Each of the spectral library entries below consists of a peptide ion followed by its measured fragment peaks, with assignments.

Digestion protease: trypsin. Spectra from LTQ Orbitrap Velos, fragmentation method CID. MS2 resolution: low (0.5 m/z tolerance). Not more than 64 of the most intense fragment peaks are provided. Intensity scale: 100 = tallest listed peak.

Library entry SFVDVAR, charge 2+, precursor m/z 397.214
```text
120.17 = 1
207.11 = 34 [a2]
208.08 = 3
235.14 = 40 [b2]
236.11 = 3
246.14 = 3 [y2]
253.16 = 1
261.34 = 1
280.38 = 3
283.15 = 2
289.25 = 2
302.98 = 3
304.12 = 2
307.34 = 1
322.23 = 1
323.08 = 2
334.20 = 15 [b3]
335.22 = 2
339.40 = 1
341.38 = 1
345.25 = 3 [y3]
351.10 = 1
352.22 = 1
353.56 = 3
354.34 = 1
355.82 = 2
356.83 = 2
361.53 = 1
369.03 = 2
369.90 = 2
371.20 = 2
375.10 = 2
375.98 = 1
378.46 = 3
379.21 = 16
380.03 = 9
380.84 = 2
382.09 = 1
382.77 = 1
385.02 = 2
388.38 = 33 [prec-H2O++]
389.30 = 4
391.27 = 13
403.36 = 1
428.92 = 2
449.14 = 3 [b4]
460.27 = 29 [y4]
461.26 = 4 [y4 13C]
511.36 = 2
548.22 = 3 [b5]
559.33 = 100 [y5]
560.30 = 22 [y5 13C]
619.26 = 1
622.44 = 2
```
Reliability: very strong